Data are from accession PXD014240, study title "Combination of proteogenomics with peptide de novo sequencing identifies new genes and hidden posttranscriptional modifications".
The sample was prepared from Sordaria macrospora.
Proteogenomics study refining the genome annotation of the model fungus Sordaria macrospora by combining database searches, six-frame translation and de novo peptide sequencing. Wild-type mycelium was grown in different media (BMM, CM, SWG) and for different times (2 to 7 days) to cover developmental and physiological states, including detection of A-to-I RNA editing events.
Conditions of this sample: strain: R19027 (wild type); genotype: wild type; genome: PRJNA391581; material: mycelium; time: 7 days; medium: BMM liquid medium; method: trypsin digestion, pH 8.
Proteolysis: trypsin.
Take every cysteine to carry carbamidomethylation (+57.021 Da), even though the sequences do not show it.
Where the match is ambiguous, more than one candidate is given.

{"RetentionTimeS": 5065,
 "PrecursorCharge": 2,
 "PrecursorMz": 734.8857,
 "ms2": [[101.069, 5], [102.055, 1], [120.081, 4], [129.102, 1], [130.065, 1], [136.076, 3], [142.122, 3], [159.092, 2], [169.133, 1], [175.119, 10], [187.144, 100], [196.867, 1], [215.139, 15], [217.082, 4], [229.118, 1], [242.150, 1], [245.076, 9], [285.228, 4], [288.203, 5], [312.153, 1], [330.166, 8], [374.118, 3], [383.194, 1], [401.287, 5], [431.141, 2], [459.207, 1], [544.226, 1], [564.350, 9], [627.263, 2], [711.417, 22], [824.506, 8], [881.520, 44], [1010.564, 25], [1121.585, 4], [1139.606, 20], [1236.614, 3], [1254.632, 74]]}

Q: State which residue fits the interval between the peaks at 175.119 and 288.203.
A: The two peaks differ by 113.084; this matches leucine or isoleucine (L/I), residue mass 113.084.

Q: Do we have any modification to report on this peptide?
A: None.

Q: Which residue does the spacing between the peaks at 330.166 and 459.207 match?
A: Here the gap is 129.041, a match for glutamate (E) with its residue mass of 129.043.

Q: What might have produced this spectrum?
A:
#1 TIDEEGLFYLIR	99%

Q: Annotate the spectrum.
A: 102.055 -> imm(E), 120.081 -> imm(F), 136.076 -> imm(Y), 175.119 -> y1, 187.144 -> a2, 215.139 -> b2, 217.082 -> internal DE-CO, 229.118 -> internal ID, 245.076 -> internal DE, 288.203 -> y2, 312.153 -> b3-H2O, 330.166 -> b3, 374.118 -> internal DEE, 401.287 -> y3, 431.141 -> internal DEEG, 459.207 -> b4, 564.350 -> y4, 627.263 -> b6-H2O, 711.417 -> y5, 824.506 -> y6, 881.520 -> y7, 1010.564 -> y8, 1139.606 -> y9, 1236.614 -> y10-H2O, 1254.632 -> y10

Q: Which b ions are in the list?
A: b2, b3 and b4.

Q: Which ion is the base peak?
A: The peak at m/z 187.144 comes from a2, that is, the first 2 residues (TI), charge 1+, minus CO.

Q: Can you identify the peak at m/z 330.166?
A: The peak at m/z 330.166 belongs to b3, i.e. the first 3 residues (TID), charge 1+.